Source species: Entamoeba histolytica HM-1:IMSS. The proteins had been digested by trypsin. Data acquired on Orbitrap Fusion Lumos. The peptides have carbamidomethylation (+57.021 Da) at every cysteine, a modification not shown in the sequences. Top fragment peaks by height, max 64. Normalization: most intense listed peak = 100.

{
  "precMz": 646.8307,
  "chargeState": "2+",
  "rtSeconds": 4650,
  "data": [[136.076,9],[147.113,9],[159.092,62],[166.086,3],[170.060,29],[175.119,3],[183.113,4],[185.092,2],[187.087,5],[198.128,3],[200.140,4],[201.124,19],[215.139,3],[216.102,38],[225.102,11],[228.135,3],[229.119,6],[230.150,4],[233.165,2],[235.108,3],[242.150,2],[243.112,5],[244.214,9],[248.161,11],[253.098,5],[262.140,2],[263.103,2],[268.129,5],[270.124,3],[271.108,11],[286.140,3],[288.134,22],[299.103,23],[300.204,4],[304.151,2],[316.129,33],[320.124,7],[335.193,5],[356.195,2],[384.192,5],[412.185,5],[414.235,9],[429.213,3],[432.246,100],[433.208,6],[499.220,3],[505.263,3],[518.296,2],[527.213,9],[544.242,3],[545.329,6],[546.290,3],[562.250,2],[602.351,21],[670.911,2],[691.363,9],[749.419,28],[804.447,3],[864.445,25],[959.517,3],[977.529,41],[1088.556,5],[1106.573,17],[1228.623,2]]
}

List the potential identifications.
WELDFGLPSTK (almost certain)

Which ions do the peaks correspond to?
y1 = 147.113; imm(W) = 159.092; int(PS) = 185.092; int(LD-28) = 201.124; int(LD) = 229.119; y2-18 = 230.150; int(DF-28) = 235.108; y2 = 248.161; int(DF) = 263.103; int(PST-18) = 268.129; int(PST) = 286.140; a2 = 288.134; b2 = 316.129; int(DFG) = 320.124; y3 = 335.193; y4-18 = 414.235; b3 = 429.213; y4 = 432.246; int(LDFG) = 433.208; b4 = 544.242; y5 = 545.329; y6 = 602.351; y7 = 749.419; y8 = 864.445; y9-18 = 959.517; y9 = 977.529; y10-18 = 1088.556; y10 = 1106.573

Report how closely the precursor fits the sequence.
Using the theoretical m/z of 646.8297, one obtains an error of +1.5 ppm.

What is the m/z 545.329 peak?
m/z 545.329 is assigned as y5, that is, the last 5 residues (LPSTK), charge 1+.

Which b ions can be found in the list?
b2, b3 and b4.

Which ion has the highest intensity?
At m/z 432.246 the ion is y4, which denotes the last 4 residues (PSTK), charge 1+.